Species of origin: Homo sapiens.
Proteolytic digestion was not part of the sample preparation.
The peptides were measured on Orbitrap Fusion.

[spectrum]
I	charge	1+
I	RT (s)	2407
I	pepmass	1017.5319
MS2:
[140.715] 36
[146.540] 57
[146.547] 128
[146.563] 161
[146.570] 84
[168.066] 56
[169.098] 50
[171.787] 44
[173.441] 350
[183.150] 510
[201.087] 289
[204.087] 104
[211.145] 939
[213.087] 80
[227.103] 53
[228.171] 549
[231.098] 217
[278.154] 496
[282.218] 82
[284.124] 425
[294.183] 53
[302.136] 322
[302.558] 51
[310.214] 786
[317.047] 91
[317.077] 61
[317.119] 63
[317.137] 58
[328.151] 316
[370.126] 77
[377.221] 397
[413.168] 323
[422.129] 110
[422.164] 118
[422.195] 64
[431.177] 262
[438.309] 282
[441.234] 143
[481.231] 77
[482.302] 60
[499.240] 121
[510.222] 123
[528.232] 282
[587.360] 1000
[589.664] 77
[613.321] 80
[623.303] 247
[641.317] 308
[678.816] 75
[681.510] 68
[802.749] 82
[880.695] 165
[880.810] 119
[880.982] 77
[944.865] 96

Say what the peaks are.
278.154 y2; 377.221 y3; 587.360 y5; 201.087 b2; 302.136 b3; 431.177 b4; 528.232 b5; 641.317 b6; 413.168 b4-H2O; 510.222 b5-H2O; 623.303 b6-H2O; 613.321 a6; 310.214 internal-PIV; 328.151 internal-TEP; 438.309 internal-PIVK; 441.234 internal-TEPI

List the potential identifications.
AETEPIVKM
How sure: near certain, 99%

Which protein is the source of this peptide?
Eukaryotic translation initiation factor 3 subunit E (EIF3E, P60228), residues 86 to 94.

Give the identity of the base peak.
Peak at m/z 587.360, assigned y5: the last 5 residues (PIVKM), charge 1+.